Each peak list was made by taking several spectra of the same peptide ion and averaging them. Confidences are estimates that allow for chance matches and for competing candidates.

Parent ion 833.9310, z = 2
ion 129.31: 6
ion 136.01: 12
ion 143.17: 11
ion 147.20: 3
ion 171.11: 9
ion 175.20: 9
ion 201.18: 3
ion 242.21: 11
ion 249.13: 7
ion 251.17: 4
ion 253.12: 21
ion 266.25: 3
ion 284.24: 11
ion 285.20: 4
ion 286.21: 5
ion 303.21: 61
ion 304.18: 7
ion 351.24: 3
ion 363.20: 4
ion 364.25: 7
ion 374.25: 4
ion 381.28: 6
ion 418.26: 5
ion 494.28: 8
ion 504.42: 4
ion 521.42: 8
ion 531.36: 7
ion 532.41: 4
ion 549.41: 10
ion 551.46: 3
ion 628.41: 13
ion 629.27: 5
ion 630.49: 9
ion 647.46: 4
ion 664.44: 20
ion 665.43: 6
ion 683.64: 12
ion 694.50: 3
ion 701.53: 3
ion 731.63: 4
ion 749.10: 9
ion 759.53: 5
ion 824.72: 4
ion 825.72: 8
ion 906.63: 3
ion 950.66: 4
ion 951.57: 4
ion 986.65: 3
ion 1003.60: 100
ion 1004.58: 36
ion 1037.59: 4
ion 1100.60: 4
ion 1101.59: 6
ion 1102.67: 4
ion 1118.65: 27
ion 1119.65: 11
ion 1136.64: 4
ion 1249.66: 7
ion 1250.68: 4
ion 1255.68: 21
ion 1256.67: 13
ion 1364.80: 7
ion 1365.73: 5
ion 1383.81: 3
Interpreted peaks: a(2)+ = 143.17 | b(2)+ = 171.11 | y(1)+ = 175.20 | b(3)-H2O+ = 266.25 | b(3)+ = 284.24 | y(2)-NH3+ = 286.21 | y(2)+ = 303.21 | y(3)+ = 418.26 | a(5)+ = 521.42 | b(5)+ = 549.41 | y(10)++ = 628.41 | y(5)+ = 630.49 | b(6)-NH3+ = 647.46 | b(6)+ = 664.44 | b(6)+ 13C = 665.43 | y(11)-H2O++ = 683.64 | y(12)++ = 749.10 | y(6)+ = 759.53 | y(7)+ = 906.63 | y(8)-NH3+ = 986.65 | y(8)+ = 1003.60 | y(8)+ 13C = 1004.58 | b(9)+ = 1037.59 | y(9)-H2O+ = 1100.60 | y(9)-NH3+ = 1101.59 | y(9)-NH3+ 13C = 1102.67 | y(9)+ = 1118.65 | b(10)+ = 1136.64 | b(11)+ = 1249.66 | b(11)+ 13C = 1250.68 | y(10)+ = 1255.68 | y(10)+ 13C = 1256.67 | b(12)+ = 1364.80 | y(11)+ = 1383.81
Likeliest peptide: GILQHDPFEVLDQR - 99%
PTMs: none | Calculated mass: 1665.8475 Da

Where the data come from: The analysed material came from Zea mays. The spectra were recorded with HCD fragmentation. Fragment m/z values are accurate only to about 0.5.